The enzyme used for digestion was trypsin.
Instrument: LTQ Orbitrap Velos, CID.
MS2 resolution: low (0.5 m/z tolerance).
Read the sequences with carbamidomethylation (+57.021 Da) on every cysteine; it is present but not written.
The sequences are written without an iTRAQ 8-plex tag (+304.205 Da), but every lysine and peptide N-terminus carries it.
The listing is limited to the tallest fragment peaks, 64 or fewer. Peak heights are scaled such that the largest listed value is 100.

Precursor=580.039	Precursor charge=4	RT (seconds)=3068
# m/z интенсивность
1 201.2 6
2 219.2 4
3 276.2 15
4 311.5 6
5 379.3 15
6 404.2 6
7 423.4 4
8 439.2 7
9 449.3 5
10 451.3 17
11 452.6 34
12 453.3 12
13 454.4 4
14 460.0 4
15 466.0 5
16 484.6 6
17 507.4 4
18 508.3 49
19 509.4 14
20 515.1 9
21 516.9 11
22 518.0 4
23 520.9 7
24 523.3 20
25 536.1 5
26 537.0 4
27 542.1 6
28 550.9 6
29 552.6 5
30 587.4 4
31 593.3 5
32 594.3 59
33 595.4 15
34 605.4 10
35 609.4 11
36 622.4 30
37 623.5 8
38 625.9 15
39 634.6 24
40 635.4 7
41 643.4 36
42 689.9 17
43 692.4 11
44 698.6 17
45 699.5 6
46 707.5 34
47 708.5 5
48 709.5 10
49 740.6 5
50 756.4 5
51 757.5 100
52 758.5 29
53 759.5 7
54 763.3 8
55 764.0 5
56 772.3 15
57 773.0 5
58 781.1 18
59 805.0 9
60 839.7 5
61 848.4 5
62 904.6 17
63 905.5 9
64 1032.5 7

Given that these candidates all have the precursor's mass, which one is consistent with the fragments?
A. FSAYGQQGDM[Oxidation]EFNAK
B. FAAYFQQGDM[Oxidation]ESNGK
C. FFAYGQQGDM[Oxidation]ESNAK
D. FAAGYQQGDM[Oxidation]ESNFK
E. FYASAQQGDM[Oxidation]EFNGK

B; FAAYFQQGDM[Oxidation]ESNGK.

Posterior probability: 99%
Annotated peaks:
451.3: y1
508.3: y2
622.4: y3
709.5: y4
550.9: y7^2+
643.4: y9^2+
707.5: y10^2+
781.1: y11^2+
523.3: b2
594.3: b3
757.5: b4
379.3: b4^2+
904.6: b5
1032.5: b6
516.9: b6^2+
609.4: b8^2+
740.6: b10^2+
805.0: b11^2+
848.4: b12^2+
605.4: y3-NH3
692.4: y4-NH3
698.6: y10-H2O^2+
509.4: y2 isotope
595.4: b3 isotope
623.5: y3 isotope
758.5: b4 isotope